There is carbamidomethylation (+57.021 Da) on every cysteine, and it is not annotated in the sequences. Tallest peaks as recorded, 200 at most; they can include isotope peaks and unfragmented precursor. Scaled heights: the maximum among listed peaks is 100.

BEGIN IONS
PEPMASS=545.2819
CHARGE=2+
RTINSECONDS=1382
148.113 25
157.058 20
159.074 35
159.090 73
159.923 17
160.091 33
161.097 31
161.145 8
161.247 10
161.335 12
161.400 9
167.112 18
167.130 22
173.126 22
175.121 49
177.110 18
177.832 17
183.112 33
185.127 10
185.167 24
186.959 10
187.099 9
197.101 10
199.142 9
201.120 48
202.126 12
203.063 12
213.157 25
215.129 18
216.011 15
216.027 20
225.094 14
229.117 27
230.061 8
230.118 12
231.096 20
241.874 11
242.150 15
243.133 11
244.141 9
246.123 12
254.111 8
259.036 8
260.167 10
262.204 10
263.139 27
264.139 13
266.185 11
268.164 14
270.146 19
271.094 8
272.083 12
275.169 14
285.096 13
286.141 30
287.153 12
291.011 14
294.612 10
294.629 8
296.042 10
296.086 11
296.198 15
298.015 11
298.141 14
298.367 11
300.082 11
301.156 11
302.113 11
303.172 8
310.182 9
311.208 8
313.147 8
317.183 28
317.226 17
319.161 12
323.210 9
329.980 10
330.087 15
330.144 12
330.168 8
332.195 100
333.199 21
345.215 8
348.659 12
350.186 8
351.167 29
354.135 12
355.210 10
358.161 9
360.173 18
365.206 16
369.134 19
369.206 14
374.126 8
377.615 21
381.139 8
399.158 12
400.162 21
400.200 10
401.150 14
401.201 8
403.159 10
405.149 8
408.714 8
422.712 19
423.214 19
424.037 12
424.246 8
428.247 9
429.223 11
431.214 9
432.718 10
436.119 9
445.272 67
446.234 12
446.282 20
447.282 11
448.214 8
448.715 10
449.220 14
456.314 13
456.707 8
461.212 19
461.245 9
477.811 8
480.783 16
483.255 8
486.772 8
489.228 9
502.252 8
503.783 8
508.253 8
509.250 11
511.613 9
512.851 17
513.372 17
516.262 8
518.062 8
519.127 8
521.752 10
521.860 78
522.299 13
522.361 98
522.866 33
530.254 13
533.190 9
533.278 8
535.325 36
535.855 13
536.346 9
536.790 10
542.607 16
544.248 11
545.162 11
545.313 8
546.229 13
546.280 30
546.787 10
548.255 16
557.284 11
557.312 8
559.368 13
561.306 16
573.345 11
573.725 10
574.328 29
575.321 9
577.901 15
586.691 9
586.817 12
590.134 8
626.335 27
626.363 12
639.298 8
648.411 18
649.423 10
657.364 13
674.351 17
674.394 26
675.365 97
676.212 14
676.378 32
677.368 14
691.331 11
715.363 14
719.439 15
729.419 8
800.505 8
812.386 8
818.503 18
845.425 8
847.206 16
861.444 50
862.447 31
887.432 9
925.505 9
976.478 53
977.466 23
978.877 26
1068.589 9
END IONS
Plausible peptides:
* LDWTELGQK: 0.99
Modified residues: none
Theoretical neutral mass: 1088.5502 Da
Precursor mass error: -0.9 ppm
Share of listed intensity explained: 25%
Bonds covered: 7 of 8
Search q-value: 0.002
Peak assignments: imm W 159.090, a2 201.120, a2 iso1 202.126, b2 229.117, y2 275.169, y3 332.195, y3 iso1 333.199, int(TELG) 401.201, int(DWT) 403.159, y7-NH3^2 422.712, y7-NH3^2 iso1 423.214, y4-NH3 428.247, y7^2 431.214, y4 445.272, y4 iso1 446.282, y4 iso2 447.282, b4 516.262, int(WTEL) 530.254, y5-NH3 557.284, y5 574.328, y5 iso1 575.321, y6-H2O 657.364, y6 675.365, y6 iso1 676.378, y7 861.444, y7 iso1 862.447, y8 976.478, y8 iso1 977.466

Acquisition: Sample details: treatment: no microcystin-LR. Digestion protease: trypsin.